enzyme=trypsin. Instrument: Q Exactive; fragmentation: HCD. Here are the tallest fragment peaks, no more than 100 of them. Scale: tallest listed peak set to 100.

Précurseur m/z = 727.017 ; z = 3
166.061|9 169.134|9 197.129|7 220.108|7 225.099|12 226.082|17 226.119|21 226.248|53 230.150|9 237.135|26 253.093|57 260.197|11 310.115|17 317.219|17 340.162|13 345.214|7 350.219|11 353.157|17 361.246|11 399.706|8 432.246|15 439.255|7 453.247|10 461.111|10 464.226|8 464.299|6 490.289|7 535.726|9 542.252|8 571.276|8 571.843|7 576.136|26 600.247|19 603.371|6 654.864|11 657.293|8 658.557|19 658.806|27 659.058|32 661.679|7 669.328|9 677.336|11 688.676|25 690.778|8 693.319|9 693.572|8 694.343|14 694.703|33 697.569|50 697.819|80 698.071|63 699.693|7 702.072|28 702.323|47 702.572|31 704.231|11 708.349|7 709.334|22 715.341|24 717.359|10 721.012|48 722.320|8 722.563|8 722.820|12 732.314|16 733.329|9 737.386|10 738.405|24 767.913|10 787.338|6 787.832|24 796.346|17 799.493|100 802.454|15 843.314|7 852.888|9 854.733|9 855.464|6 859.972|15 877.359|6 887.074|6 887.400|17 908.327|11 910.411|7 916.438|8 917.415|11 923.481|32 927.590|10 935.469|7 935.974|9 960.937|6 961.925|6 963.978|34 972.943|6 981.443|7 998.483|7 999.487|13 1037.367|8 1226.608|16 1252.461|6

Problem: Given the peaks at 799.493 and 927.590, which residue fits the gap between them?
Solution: Difference 128.097, in line with lysine (K) (residue mass 128.095).

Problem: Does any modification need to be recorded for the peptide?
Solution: Yes, specifically trioxidation on C4.

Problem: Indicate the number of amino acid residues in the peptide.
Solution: Its length is 19 residues.

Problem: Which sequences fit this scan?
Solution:
#1 DHGC[+47.9847]DKGFENTKPVLETIK [probable, 90%]

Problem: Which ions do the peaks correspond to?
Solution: 260.197 = y2 +IK; 361.246 = y3 +T; 490.289 = y4 +E; 603.371 = y5 +L; 799.493 = y7 +PV; 927.590 = y8 +K; 464.299 = y8(2+); 571.843 = y10(2+) +NT; 738.405 = y13(2+) +GFE; 802.454 = y14(2+) +K; 859.972 = y15(2+) +D; 935.469 = y16(2+) +C[+47.9847]; 963.978 = y17(2+) +G; 688.676 = y18(3+) +H; 253.093 = b2 +DH; 310.115 = b3 +G; 461.111 = b4 +C[+47.9847]; 576.136 = b5 +D; 704.231 = b6 +K; 908.327 = b8 +GF; 1037.367 = b9 +E; 1252.461 = b11 +NT; 690.778 = b12(2+) +K; 237.135 = y4-NH3(2+); 225.099 = a2; 721.012 = parent-H2O(3+); 439.255 = PVLE internal; 935.974 = y16(2+) 13C